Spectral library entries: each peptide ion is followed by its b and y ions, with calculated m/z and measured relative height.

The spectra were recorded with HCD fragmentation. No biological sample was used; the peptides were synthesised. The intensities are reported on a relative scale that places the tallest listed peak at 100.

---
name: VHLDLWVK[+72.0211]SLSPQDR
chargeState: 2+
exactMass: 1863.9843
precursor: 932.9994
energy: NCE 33
Mz: [175.119, 237.135, 350.219, 465.246, 515.257, 578.330, 602.289, 715.373, 764.409, 802.405, 863.477, 883.465, 1002.521, 1063.594, 1101.590, 1263.710, 1287.669, 1400.753, 1515.780, 1628.864]
int: [32, 100, 35, 30, 30, 27, 25, 8, 24, 42, 16, 11, 64, 7, 54, 4, 66, 34, 46, 50]
assignment: ["y1", "b2", "b3", "b4", "y4", "b5", "y5", "y6", "b6", "y7", "b7", "y14++", "y8", "b8", "y9", "b10", "y10", "y11", "y12", "y13"]

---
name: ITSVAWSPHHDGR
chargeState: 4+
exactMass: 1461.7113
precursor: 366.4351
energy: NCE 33
Mz: [175.119, 215.139, 232.140, 242.617, 302.171, 311.146, 347.167, 359.673, 401.239, 403.189, 484.226, 496.228, 531.747, 621.285, 718.338, 805.370, 991.449, 1062.486]
int: [17, 14, 100, 25, 4, 99, 34, 36, 3, 13, 99, 2, 4, 36, 42, 20, 4, 2]
assignment: ["y1", "b2", "y2", "y4++", "b3", "y5++", "y3", "y6++", "b4", "y7++", "y4", "y8++", "y9++", "y5", "y6", "y7", "y8", "y9"]

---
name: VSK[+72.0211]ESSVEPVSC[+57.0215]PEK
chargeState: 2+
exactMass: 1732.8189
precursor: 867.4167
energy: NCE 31
Mz: [147.113, 187.108, 276.155, 373.208, 387.224, 516.266, 603.298, 609.787, 690.330, 729.843, 789.399, 794.364, 918.441, 1015.494]
int: [16, 12, 5, 100, 40, 43, 10, 1, 10, 1, 3, 1, 3, 1]
assignment: ["y1", "b2", "y2", "y3", "b3", "b4", "b5", "y11++", "b6", "b13++", "b7", "b14++", "b8", "b9"]

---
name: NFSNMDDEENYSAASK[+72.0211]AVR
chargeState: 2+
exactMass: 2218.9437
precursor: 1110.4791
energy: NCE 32
Mz: [175.119, 262.119, 274.187, 345.224, 349.151, 463.194, 545.341, 594.234, 632.373, 703.410, 709.261, 774.447, 824.288, 861.479, 953.331, 1023.423, 1024.542, 1053.458, 1082.373, 1138.585, 1196.416, 1267.628, 1359.479, 1396.670, 1511.697, 1626.724, 1757.765, 1958.840]
int: [60, 84, 25, 58, 15, 22, 26, 34, 85, 58, 3, 40, 10, 100, 3, 5, 47, 16, 6, 54, 3, 58, 20, 32, 33, 32, 14, 10]
assignment: ["y1", "b2", "y2", "y3", "b3", "b4", "y4", "b5", "y5", "y6", "b6", "y7", "b7", "y8", "b8", "b18++", "y9", "y18++", "b9", "y10", "b10", "y11", "b11", "y12", "y13", "y14", "y15", "y17"]

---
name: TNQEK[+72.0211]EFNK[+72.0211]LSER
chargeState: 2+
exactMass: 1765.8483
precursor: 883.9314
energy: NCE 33
Mz: [175.119, 216.098, 304.162, 344.156, 391.194, 473.199, 504.278, 704.394, 802.358, 818.437, 965.505, 1094.548, 1294.664, 1423.706, 1551.765]
int: [46, 23, 8, 18, 48, 16, 32, 23, 6, 51, 82, 100, 68, 55, 12]
assignment: ["y1", "b2", "y2", "b3", "y3", "b4", "y4", "y5", "b6", "y6", "y7", "y8", "y9", "y10", "y11"]

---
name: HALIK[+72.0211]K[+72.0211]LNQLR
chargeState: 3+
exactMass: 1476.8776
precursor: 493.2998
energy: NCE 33
Mz: [175.119, 209.103, 288.203, 322.187, 416.262, 435.271, 530.305, 635.388, 635.398, 643.389, 843.505]
int: [100, 40, 23, 39, 18, 34, 100, 43, 43, 88, 32]
assignment: ["y1", "b2", "y2", "b3", "y3", "b4", "y4", "b5", "y9++", "y5", "y6"]

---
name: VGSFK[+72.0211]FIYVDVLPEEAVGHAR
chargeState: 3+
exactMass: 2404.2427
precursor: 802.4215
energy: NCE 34
Mz: [157.097, 175.119, 244.129, 246.156, 434.717, 440.236, 483.244, 507.768, 539.305, 589.320, 591.314, 610.342, 738.382, 739.385, 851.466, 868.427, 965.480, 1014.529, 1078.564, 1116.073, 1177.632, 1228.625, 1292.659, 1391.728, 1554.791]
int: [2, 20, 4, 6, 1, 12, 22, 2, 7, 2, 4, 12, 8, 18, 11, 12, 100, 8, 14, 2, 4, 7, 7, 2, 3]
assignment: ["b2", "y1", "b3", "y2", "y8++", "y4", "y9++", "b8++", "y5", "y11++", "b5", "y6", "b6", "y7", "b7", "y8", "y9", "b8", "y10", "b20++", "y11", "b10", "y12", "y13", "y14"]